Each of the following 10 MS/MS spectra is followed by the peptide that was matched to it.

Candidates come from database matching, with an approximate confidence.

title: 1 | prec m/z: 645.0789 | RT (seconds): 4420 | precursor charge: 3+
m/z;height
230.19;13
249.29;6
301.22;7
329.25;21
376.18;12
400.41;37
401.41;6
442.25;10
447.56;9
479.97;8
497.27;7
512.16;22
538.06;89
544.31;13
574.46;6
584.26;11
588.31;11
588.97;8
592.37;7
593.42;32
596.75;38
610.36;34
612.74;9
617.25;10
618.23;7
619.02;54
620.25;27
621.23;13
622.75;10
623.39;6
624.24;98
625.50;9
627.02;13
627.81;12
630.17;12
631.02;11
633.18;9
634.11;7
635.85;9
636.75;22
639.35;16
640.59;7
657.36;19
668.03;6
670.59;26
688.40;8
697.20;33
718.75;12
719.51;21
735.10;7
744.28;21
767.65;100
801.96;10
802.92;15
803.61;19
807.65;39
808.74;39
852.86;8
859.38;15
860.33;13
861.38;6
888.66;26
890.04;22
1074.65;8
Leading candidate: (tmt)-VAPPPPAPK(tmt)PFK(tmt) (prob. 0.99)
Modifications: a TMT 6/10/11-plex tag on the N-terminus, a TMT 6/10/11-plex tag on K9 and a TMT 6/10/11-plex tag on K12 | Calculated mass: 1932.2169 Da | Share of listed intensity explained: 33% | Protein: Arf-GAP with GTPase, ANK repeat and PH domain-containing protein 2 (Agap2, Q3UHD9) | Protein positions: 180-191
Explained peaks:
ion	m/z
y1+	376.18
y5+	1074.65
y5++	538.06
y8++	670.59
y8+++	447.56
y10++	767.65
y10+++	512.16
y11++	802.92
b1+	329.25
b2+	400.41
b3+	497.27
b3++	249.29
b7+	859.38
b9++	657.36
a1+	301.22
precursor-H2O+++	639.35
b2+ iso1	401.41

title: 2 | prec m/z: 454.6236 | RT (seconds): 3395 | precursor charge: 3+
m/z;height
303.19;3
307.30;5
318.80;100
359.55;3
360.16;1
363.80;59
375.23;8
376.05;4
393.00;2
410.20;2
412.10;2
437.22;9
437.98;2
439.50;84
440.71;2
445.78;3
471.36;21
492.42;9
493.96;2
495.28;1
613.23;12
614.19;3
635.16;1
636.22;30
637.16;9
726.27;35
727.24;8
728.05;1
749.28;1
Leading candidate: (tmt)-GNVIIPYK(tmt) (prob. 0.90)
Modifications: a TMT 6/10/11-plex tag on the N-terminus and a TMT 6/10/11-plex tag on K8 | Calculated mass: 1360.8484 Da | Share of listed intensity explained: 64%
Explained peaks:
ion	m/z
y3+	636.22
y3++	318.80
y4+	749.28
y4++	375.23
b4+	613.23
b4++	307.30
b5+	726.27
b5++	363.80
b4+ iso1	614.19
y3+ iso1	637.16
b5+ iso1	727.24

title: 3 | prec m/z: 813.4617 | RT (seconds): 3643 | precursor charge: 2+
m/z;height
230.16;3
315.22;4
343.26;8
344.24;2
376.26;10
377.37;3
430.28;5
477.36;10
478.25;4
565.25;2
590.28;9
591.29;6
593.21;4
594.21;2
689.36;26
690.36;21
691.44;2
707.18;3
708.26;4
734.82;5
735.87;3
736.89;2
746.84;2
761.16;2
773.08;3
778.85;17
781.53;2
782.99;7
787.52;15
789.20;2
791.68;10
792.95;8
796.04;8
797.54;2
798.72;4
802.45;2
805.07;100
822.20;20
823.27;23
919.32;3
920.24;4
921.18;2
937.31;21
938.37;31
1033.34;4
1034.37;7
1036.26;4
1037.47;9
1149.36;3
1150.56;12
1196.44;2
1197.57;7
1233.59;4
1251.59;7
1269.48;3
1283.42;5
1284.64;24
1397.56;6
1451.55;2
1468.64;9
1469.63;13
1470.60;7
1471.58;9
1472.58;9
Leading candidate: (tmt)-LSYNDDVLTK(tmt) (prob. 0.99)
Modifications: a TMT 6/10/11-plex tag on the N-terminus and a TMT 6/10/11-plex tag on K10 | Calculated mass: 1624.9078 Da | Share of listed intensity explained: 27% | Protein: E3 ubiquitin-protein ligase ZNRF1 (Znrf1, Q91V17) | Protein positions: 170-179
Explained peaks:
ion	m/z
y1+	376.26
y2+	477.36
y3+	590.28
y7+	1033.34
y9+	1283.42
b1+	343.26
b2+	430.28
b3+	593.21
b4+	707.18
b5+	822.20
b6+	937.31
b7+	1036.26
b8+	1149.36
b6-NH3+	920.24
b9-NH3+	1233.59
a1+	315.22
a3+	565.25
y4+ or b4-H2O+	689.36
y1+ iso1	377.37
y2+ iso1	478.25
b6-NH3+ iso1	921.18

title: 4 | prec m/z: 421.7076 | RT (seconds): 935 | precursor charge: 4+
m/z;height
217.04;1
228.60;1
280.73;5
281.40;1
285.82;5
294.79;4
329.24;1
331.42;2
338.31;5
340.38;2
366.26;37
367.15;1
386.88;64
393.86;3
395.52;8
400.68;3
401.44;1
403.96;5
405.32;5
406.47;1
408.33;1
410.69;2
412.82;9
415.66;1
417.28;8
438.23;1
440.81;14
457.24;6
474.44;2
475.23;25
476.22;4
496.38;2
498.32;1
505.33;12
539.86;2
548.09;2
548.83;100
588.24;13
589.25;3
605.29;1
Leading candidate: (tmt)-GSTISEAEC(cam)HHAR (prob. 0.99)
Modifications: a TMT 6/10/11-plex tag on the N-terminus and carbamidomethylation on C9 | Calculated mass: 1682.7998 Da | Share of listed intensity explained: 62% | Protein: PHD finger protein 24 (Phf24, Q80TL4) | Protein positions: 308-320
Explained peaks:
ion	m/z
y6++	405.32
y7++	440.81
y8++	505.33
y9++	548.83
b3+	475.23
b4+	588.24
b3-H2O+	457.24
y9+++ or y3-NH3+	366.26
precursor-H2O++++	417.28
b3+ iso1	476.22
b4+ iso1	589.25

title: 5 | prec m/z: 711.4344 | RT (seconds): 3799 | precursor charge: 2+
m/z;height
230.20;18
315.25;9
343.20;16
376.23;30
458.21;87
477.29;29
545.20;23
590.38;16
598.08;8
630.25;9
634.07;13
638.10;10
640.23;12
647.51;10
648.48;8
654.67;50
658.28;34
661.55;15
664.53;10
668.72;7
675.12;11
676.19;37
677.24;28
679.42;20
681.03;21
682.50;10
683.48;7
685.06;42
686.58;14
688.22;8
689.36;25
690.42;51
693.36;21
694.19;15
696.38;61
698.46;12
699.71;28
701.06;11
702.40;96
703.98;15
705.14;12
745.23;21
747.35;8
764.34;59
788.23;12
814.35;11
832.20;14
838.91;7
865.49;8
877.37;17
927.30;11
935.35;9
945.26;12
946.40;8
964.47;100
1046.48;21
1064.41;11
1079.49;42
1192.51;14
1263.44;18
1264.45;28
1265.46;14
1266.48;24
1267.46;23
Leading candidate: (tmt)-IDSISSLTK(tmt) (prob. 0.99)
Modifications: a TMT 6/10/11-plex tag on the N-terminus and a TMT 6/10/11-plex tag on K9 | Calculated mass: 1420.8543 Da | Share of listed intensity explained: 44% | Protein: Reticulon-3 (Rtn3, Q9ES97) | Protein positions: 750-758
Explained peaks:
ion	m/z
y1+	376.23
y2+	477.29
y3+	590.38
y5+	764.34
y6+	877.37
y7+	964.47
y8+	1079.49
b1+	343.20
b2+	458.21
b3+	545.20
b4+	658.28
b5+	745.23
b8+	1046.48
y5-NH3+	747.35
b4-H2O+	640.23
b6-H2O+	814.35
a1+	315.25
a4+	630.25
precursor-H2O++	702.40

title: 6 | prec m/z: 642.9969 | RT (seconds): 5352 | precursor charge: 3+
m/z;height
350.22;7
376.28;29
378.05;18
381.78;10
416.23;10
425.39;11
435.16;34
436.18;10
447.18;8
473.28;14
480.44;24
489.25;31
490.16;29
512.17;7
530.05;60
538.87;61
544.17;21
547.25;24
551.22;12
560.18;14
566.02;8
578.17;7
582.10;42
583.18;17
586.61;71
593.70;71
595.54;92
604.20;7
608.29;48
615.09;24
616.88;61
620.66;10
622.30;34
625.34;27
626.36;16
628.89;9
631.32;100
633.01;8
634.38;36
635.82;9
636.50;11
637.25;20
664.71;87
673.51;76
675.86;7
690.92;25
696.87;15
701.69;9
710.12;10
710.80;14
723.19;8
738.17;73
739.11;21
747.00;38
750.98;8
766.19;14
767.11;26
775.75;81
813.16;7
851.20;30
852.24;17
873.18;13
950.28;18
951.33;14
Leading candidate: (ac)-GDYGFGVLVQSNTGNK(tmt) (prob. 0.99)
Modifications: acetylation on the N-terminus and a TMT 6/10/11-plex tag on K16 | Calculated mass: 1925.9686 Da | Share of listed intensity explained: 49% | Protein: Cytoplasmic polyadenylation element-binding protein 4 (Cpeb4, Q7TN98) | Protein positions: 2-17
Explained peaks:
ion	m/z
y1+	376.28
y3+	547.25
y5++	381.78
y7++	489.25
y8++	538.87
y9++	595.54
y11++	673.51
y12++	747.00
y13++	775.75
b3+	378.05
b4+	435.16
b5+	582.10
b7+	738.17
b8+	851.20
b9+	950.28
b13++	690.92
a3+	350.22
b12-H2O++ or y4-NH3+	631.32
precursor-H2O+++	637.25
b4+ iso1	436.18
b7+ iso1	739.11
b8+ iso1	852.24
b9+ iso1	951.33

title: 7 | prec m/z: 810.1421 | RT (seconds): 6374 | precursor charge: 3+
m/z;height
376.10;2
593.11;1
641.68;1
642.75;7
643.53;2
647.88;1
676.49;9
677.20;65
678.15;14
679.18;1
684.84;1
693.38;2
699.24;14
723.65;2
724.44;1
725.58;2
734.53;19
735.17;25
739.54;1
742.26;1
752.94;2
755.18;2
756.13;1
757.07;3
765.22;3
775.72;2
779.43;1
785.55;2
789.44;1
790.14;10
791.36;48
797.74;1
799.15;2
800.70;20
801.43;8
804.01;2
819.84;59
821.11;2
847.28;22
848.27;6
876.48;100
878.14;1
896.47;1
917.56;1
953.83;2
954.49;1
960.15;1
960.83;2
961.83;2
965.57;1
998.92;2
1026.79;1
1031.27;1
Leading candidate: (tmt)-LPGEVTETEVIALGLPFGK(tmt) (prob. 0.90)
Modifications: a TMT 6/10/11-plex tag on the N-terminus and a TMT 6/10/11-plex tag on K19 | Calculated mass: 2427.4031 Da | Share of listed intensity explained: 76% | Protein: Polypyrimidine tract-binding protein 2 (Ptbp2, Q91Z31) | Protein positions: 66-84
Explained peaks:
ion	m/z
y4+	677.20
y5+	790.14
y6+	847.28
b10++	642.75
b11++	699.24
b12++	735.17
b13++	791.36
b14++	819.84
b15++	876.48
y4+ iso1	678.15
y6+ iso1	848.27

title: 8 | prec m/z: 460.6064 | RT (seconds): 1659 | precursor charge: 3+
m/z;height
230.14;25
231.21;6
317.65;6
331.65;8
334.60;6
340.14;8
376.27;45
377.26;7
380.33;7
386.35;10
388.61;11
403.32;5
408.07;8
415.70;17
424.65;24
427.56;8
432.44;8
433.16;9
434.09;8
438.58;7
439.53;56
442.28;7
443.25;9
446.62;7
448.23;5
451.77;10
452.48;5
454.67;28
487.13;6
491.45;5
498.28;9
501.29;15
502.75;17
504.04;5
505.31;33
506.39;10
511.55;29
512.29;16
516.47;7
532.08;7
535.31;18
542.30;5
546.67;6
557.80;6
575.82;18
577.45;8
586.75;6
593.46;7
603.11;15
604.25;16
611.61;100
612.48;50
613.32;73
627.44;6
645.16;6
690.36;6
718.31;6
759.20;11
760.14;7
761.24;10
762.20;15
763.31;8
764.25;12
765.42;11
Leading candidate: (tmt)-FRENVEK(tmt) (prob. 0.99)
Modifications: a TMT 6/10/11-plex tag on the N-terminus and a TMT 6/10/11-plex tag on K7 | Calculated mass: 1378.7974 Da | Share of listed intensity explained: 20% | Protein: Transmembrane 9 superfamily member 1 (Tm9sf1, Q9DBU0) | Protein positions: 97-103
Explained peaks:
ion	m/z
y1+	376.27
y2+	505.31
y3+	604.25
y4+	718.31
y5++	424.65
b4++	388.61
b6++ or y6++	502.75
precursor-H2O+++	454.67
y2+ iso1	506.39

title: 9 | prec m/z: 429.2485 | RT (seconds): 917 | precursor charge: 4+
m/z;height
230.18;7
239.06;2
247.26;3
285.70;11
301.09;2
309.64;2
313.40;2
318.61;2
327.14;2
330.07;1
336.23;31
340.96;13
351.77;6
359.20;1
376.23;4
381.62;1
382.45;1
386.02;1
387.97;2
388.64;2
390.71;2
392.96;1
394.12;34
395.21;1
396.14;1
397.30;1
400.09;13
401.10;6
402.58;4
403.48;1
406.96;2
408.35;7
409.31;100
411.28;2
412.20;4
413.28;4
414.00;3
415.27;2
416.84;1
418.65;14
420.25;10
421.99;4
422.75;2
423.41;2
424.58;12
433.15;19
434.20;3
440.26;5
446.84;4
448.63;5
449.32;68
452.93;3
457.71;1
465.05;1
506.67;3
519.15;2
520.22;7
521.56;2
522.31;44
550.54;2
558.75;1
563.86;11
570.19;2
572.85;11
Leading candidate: (tmt)-K(tmt)DDPETHGK(tmt) (prob. 0.99)
Modifications: a TMT 6/10/11-plex tag on the N-terminus, a TMT 6/10/11-plex tag on K1 and a TMT 6/10/11-plex tag on K9 | Calculated mass: 1712.9666 Da | Share of listed intensity explained: 58% | Protein: Biorientation of chromosomes in cell division protein 1-like 1 (Bod1l, E9Q6J5) | Protein positions: 702-710
Explained peaks:
ion	m/z
y1+	376.23
y2+	433.15
y3++	285.70
y4++	336.23
y6++	449.32
b3++	409.31
b5++	522.31
b6++	572.85
b6-H2O++	563.86
y2+ iso1	434.20

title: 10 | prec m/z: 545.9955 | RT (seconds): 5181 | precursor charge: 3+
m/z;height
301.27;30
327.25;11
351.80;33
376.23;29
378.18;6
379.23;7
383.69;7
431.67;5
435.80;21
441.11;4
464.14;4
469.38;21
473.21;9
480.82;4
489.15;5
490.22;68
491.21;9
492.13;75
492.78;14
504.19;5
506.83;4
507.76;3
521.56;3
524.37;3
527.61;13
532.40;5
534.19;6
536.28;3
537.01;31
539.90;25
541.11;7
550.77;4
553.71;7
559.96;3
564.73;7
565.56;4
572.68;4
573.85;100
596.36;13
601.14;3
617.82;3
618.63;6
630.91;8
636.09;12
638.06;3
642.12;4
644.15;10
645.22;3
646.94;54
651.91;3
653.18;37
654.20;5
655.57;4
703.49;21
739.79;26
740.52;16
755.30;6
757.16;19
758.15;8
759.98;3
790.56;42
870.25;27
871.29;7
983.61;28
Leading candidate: (tmt)-VLEALDLYNK(tmt) (prob. 0.99)
Modifications: a TMT 6/10/11-plex tag on the N-terminus and a TMT 6/10/11-plex tag on K10 | Calculated mass: 1634.9649 Da | Share of listed intensity explained: 51% | Protein: Signal transducing adapter molecule 2 (Stam2, O88811) | Protein positions: 354-363
Explained peaks:
ion	m/z
y1+	376.23
y2+	490.22
y3+	653.18
y3++	327.25
b5+	755.30
b5++	378.18
b6+	870.25
b6++	435.80
b7+	983.61
b7++	492.13
b8++	573.85
b9++	630.91
y2-NH3+	473.21
a1+	301.27
precursor-H2O+++	539.90
y2+ iso1	491.21
b6+ iso1	871.29

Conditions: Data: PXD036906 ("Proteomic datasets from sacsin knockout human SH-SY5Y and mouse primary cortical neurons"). The specimen is from Mus musculus. Protein cleavage by trypsin. Ions fragmented via CID. The fragment scans are low resolution (about ±0.5 m/z).